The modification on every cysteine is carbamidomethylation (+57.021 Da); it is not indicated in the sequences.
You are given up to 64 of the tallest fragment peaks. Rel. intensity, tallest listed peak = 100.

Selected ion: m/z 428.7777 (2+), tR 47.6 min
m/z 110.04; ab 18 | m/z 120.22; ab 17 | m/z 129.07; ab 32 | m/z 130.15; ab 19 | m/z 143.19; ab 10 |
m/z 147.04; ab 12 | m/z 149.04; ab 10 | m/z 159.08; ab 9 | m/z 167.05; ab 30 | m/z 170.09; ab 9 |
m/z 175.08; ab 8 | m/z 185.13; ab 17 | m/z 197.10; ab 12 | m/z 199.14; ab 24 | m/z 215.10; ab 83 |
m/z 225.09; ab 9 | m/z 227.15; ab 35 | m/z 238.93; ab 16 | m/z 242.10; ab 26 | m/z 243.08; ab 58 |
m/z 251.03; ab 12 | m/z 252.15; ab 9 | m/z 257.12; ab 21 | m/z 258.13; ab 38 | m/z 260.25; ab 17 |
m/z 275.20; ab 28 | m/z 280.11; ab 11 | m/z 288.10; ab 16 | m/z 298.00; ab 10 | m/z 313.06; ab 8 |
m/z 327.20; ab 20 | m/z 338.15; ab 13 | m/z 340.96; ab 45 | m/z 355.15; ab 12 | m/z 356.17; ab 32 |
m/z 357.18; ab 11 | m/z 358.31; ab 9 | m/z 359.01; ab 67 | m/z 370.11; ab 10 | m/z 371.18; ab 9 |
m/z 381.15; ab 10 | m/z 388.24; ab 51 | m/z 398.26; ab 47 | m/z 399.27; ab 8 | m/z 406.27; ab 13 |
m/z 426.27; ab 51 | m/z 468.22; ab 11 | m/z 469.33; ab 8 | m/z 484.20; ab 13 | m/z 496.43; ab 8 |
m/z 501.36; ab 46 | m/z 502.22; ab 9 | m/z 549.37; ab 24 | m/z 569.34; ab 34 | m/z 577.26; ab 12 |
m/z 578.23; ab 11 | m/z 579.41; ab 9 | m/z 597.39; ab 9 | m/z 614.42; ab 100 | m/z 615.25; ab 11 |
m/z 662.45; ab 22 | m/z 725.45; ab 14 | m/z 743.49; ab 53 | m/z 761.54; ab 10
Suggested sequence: LELLLQK (0.90)
Modified residues: none | Molecular formula: C40H73N9O11 | Calculated monoisotopic mass: 855.5430 Da | Mass error: -2.5 ppm | Matched intensity: 40% | Bond coverage: 6 of 6 | Observed mass: 855.541 Da | Stretches of unproven order: none
Assigned peaks:
129.07  y1-H2O
147.04  y1
215.10  a2
225.09  b2-H2O
243.08  b2
257.12  y2-H2O
275.20  y2
338.15  b3-H2O
356.17  b3
388.24  y3
501.36  y4
502.22  y4 isotope
597.39  y5-NH3
614.42  y5
615.25  y5 isotope
725.45  y6-H2O
743.49  y6

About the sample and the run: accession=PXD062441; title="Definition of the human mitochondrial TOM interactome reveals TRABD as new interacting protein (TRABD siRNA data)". The sample was sourced from Homo sapiens. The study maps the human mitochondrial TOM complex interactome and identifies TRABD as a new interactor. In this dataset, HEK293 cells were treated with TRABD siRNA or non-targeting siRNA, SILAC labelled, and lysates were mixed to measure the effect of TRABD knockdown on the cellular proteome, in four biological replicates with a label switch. Sample conditions: strain: HEK293 Flp-In T-REx; material: whole cell lysate; medium: SILAC DMEM high glucose with 10% dialyzed FBS; time: 72 h after siRNA transfection; silac mix: TRABD siRNA versus non-targeting siRNA. The protein sample was treated with trypsin for digestion. Precursors were fragmented using HCD; instrument: Orbitrap Ascend. Fragment m/z values are accurate only to about 0.5.